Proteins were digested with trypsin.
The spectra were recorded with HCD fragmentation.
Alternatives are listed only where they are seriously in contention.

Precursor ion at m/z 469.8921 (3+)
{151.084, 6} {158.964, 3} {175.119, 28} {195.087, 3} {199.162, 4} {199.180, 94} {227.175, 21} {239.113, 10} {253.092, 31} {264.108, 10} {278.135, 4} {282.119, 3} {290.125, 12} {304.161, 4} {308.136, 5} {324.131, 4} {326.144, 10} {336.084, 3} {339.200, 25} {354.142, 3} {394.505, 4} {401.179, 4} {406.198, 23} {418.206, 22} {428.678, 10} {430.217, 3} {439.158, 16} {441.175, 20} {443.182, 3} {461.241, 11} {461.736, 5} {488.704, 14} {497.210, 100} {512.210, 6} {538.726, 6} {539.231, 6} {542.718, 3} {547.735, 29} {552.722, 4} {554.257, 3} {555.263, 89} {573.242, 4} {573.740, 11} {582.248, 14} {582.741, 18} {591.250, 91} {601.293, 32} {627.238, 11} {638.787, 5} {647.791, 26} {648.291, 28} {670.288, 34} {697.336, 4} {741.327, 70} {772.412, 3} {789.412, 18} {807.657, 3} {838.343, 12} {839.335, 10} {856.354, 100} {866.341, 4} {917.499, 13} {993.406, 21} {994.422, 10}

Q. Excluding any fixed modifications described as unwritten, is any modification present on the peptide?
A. Modifications to report: none.

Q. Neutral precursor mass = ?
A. Neutral mass: 1406.654 Da; formula: (m/z − 1.00728) × 3.

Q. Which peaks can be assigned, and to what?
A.
  175.119 y1 +R
  304.161 y2 +E
  418.206 y3 +N
  555.263 y4 +H
  278.135 y4 2+
  670.288 y5 +D
  741.327 y6 +A
  856.354 y7 +D
  428.678 y7 2+
  993.406 y8 +H
  497.210 y8 2+
  547.735 y9 2+ +T
  591.250 y10 2+ +S
  394.505 y10 3+
  647.791 y11 2+ +I
  227.175 b2 +II
  401.179 y3-NH3
  838.343 y7-H2O
  538.726 y9-H2O 2+
  582.248 y10-H2O 2+
  582.741 y10-NH3 2+
  638.787 y11-H2O 2+
  199.180 a2
  239.113 internal TH
  253.092 internal HD
  308.136 internal STH-H2O
  324.131 internal HDA
  326.144 internal STH
  354.142 internal THD
  439.158 internal HDAD
  441.175 internal STHD
  539.231 y9-H2O 2+ isotope
  648.291 y11 2+ isotope

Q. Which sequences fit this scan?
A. IISTHDADHNER
Confidence: almost certain, 99%